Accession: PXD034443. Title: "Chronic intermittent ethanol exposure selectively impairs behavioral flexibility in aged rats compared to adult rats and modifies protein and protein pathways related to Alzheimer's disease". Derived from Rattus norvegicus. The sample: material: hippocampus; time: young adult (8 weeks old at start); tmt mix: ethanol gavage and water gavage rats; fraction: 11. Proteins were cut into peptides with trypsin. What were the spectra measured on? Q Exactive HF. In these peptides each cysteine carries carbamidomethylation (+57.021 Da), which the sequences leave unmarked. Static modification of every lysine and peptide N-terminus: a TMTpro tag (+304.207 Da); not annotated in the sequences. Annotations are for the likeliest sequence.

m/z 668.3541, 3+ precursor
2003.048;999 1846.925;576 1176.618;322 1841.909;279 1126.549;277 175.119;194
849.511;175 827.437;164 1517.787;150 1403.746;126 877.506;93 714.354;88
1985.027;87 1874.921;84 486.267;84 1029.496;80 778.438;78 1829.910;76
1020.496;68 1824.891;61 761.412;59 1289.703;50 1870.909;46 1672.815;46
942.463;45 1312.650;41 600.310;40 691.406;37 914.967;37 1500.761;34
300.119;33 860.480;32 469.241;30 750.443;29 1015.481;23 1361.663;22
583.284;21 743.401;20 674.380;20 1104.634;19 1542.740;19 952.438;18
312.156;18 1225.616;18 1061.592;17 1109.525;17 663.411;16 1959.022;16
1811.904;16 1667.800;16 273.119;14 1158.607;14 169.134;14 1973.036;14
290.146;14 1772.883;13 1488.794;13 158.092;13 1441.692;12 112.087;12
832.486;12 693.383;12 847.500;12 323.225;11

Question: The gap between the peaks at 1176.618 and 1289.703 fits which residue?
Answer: gap=113.085; residue=leucine or isoleucine (L/I); residue mass=113.084

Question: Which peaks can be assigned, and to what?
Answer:
| m/z | ion |
|---|---|
| 175.119 | y1+ +R |
| 290.146 | y2+ +D |
| 486.267 | y4+ +PV |
| 600.310 | y5+ +N |
| 714.354 | y6+ +N |
| 827.437 | y7+ +I |
| 942.463 | y8+ +D |
| 1029.496 | y9+ +S |
| 1126.549 | y10+ +P |
| 1225.616 | y11+ +V |
| 1312.650 | y12+ +S |
| 1441.692 | y13+ +E |
| 1542.740 | y14+ +T |
| 691.406 | b3+ +RTE |
| 778.438 | b4+ +S |
| 877.506 | b5+ +V |
| 1061.592 | b7+ +PS |
| 1176.618 | b8+ +D |
| 1289.703 | b9+ +I |
| 1403.746 | b10+ +N |
| 1517.787 | b11+ +N |
| 914.967 | b14++ +PVD |
| 158.092 | y1-NH3+ |
| 273.119 | y2-NH3+ |
| 469.241 | y4-NH3+ |
| 583.284 | y5-NH3+ |
| 1109.525 | y10-NH3+ |
| 674.380 | b3-NH3+ |
| 761.412 | b4-NH3+ |
| 860.480 | b5-NH3+ |
| 1158.607 | b8-H2O+ |
| 1500.761 | b11-NH3+ |
| 1811.904 | b14-NH3+ |
| 663.411 | a3+ |
| 750.443 | a4+ |
| 849.511 | a5+ |
| 2003.048 | precursor+ |
| 300.119 | int(PSD) |
| 312.156 | int(PVD) |
| 112.087 | immonium R-NH3 |

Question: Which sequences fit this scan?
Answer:
  RTESVPSDINNPVDR	99%